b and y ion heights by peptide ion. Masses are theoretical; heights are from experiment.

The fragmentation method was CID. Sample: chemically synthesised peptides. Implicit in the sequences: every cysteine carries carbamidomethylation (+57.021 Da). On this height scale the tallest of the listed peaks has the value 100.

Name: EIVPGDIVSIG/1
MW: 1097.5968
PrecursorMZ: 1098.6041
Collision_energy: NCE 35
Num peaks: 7
611.304 5 b6
724.388 17 b7
757.409 98 y8
823.456 27 b8
856.477 15 y9
910.488 19 b9
1023.572 100 b10

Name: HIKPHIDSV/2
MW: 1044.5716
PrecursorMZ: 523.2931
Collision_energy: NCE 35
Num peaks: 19
205.118 3 y2
251.150 43 b2
307.182 4 b5 2+
320.145 2 y3
363.724 52 b6 2+
379.245 4 b3
398.222 2 y7 2+
421.238 100 b7 2+
433.229 3 y4
454.764 4 y8 2+
464.754 51 b8 2+
476.298 7 b4
570.288 6 y5
613.357 14 b5
667.341 23 y6
726.441 9 b6
795.436 63 y7
841.468 3 b7
908.520 18 y8

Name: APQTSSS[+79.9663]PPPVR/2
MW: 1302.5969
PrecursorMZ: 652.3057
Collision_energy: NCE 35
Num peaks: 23
274.187 2 y2
297.156 4 b3
366.676 3 y6 2+
371.240 14 y3
398.203 21 b4
410.192 3 y7 2+
453.708 4 y8 2+
468.293 42 y4
485.235 12 b5
504.232 5 y9 2+
565.346 100 y5
568.261 28 y10 2+
572.267 12 b6
616.787 37 y11 2+
732.344 3 y6
739.266 7 b7
819.376 17 y7
836.319 5 b8
906.408 12 y8
933.371 4 b9
1007.456 21 y9
1030.424 1 b10
1129.493 11 b11

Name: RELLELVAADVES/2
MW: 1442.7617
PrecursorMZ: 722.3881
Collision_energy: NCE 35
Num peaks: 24
235.092 3 y2
286.151 2 b2
334.161 2 y3
399.235 2 b3
427.261 2 b7 2+
449.188 7 y4
462.779 6 b8 2+
498.298 7 b9 2+
512.319 5 b4
520.225 10 y5
555.811 41 b10 2+
591.262 54 y6
605.346 31 b11 2+
641.362 54 b5
669.867 100 b12 2+
690.330 17 y7
754.446 11 b6
803.415 4 y8
853.514 79 b7
924.551 23 b8
932.457 3 y9
995.588 43 b9
1110.615 22 b10
1209.684 25 b11

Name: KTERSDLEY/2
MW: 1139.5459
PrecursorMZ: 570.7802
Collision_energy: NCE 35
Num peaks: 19
182.081 6 y1
230.150 2 b2
311.124 2 y2
359.193 4 b3
391.688 9 y6 2+
415.722 4 b7 2+
424.208 5 y3
456.209 1 y7 2+
480.243 100 b8 2+
506.733 4 y8 2+
515.294 4 b4
539.235 22 y4
602.326 1 b5
717.353 12 b6
782.368 3 y6
830.437 11 b7
911.411 6 y7
959.479 13 b8
1012.458 15 y8

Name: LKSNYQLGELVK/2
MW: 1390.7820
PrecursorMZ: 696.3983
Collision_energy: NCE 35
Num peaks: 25
242.186 4 b2
246.181 4 y2
329.218 1 b3
359.265 9 y3
443.261 18 b4
475.271 2 y8 2+
488.308 6 y4
517.269 5 b9 2+
532.293 1 y9 2+
545.329 30 y5
573.811 6 b10 2+
575.809 1 y10 2+
606.325 7 b5
623.346 7 b11 2+
639.856 100 y11 2+
658.413 23 y6
734.383 11 b6
786.472 14 y7
847.467 19 b7
904.489 3 b8
949.535 35 y8
1033.531 12 b9
1146.615 12 b10
1150.610 5 y10
1245.684 20 b11

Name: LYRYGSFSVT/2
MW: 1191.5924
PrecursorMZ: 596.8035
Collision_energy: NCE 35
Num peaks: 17
219.134 4 y2
277.155 2 b2
306.166 3 y3
433.256 21 b3
444.224 2 b7 2+
453.234 3 y4
458.730 2 y8 2+
487.740 18 b8 2+
537.274 100 b9 2+
540.266 4 y5
653.341 5 b5
740.373 9 b6
760.351 13 y7
887.441 23 b7
916.452 11 y8
974.473 30 b8
1073.542 20 b9

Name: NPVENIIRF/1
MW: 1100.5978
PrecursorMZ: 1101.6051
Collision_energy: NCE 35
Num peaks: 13
311.171 2 b3
322.187 2 y2
435.271 4 y3
440.214 10 b4
548.355 4 y4
554.257 11 b5
662.398 100 y5
667.341 28 b6
780.425 10 b7
791.441 6 y6
890.509 15 y7
936.526 58 b8
987.562 21 y8

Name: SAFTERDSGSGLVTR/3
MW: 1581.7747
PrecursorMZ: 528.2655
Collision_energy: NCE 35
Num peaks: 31
159.076 4 b2
175.119 2 y1
244.663 1 y4 2+
276.167 5 y2
306.145 4 b3
316.690 2 y6 2+
345.201 1 y7 2+
375.235 20 y3
388.717 3 y8 2+
404.185 5 b7 2+
407.193 5 b4
446.230 2 y9 2+
447.701 4 b8 2+
476.212 47 b9 2+
488.319 9 y4
519.728 17 b10 2+
545.341 13 y5
548.239 4 b11 2+
588.802 15 y11 2+
604.781 14 b12 2+
632.373 7 y6
639.326 44 y12 2+
654.315 17 b13 2+
689.394 7 y7
692.336 4 b6
704.839 8 b14 2+
712.860 100 y13 2+
748.379 2 y14 2+
776.426 3 y8
894.395 1 b8
1095.470 1 b11

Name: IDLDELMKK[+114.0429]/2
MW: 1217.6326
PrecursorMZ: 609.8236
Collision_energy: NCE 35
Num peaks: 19
229.118 23 b2
261.156 40 y1
342.202 8 b3
389.251 53 y2
439.226 10 y6 2+
457.229 21 b4
479.749 2 b8 2+
495.768 56 y7 2+
520.291 81 y3
553.282 100 y8 2+
586.272 34 b5
633.375 55 y4
699.356 27 b6
762.418 44 y5
830.396 25 b7
877.445 44 y6
958.491 14 b8
990.529 34 y7
1105.556 10 y8

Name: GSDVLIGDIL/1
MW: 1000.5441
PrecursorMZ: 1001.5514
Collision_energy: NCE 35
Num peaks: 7
472.240 5 b5
530.318 7 y5
585.324 16 b6
642.346 3 b7
643.403 5 y6
757.373 21 b8
870.457 100 b9

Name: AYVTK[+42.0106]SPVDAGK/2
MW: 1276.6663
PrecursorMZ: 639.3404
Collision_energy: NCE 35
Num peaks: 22
204.134 3 y2
235.108 15 b2
275.171 7 y3
334.176 13 b3
390.198 15 y4
422.232 3 y8 2+
435.224 9 b4
472.756 27 y9 2+
489.267 1 y5
522.290 73 y10 2+
586.320 29 y6
603.822 3 y11 2+
605.329 37 b5
673.352 100 y7
692.361 13 b6
843.457 26 y8
888.483 10 b8
944.505 62 y9
1003.509 7 b9
1043.573 17 y10
1074.547 10 b10
1131.568 3 b11

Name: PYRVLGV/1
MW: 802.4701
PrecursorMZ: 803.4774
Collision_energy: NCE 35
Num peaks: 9
261.123 16 b2
288.192 1 y3
387.260 3 y4
417.224 100 b3
516.293 31 b4
543.361 40 y5
629.377 96 b5
686.398 59 b6
706.425 19 y6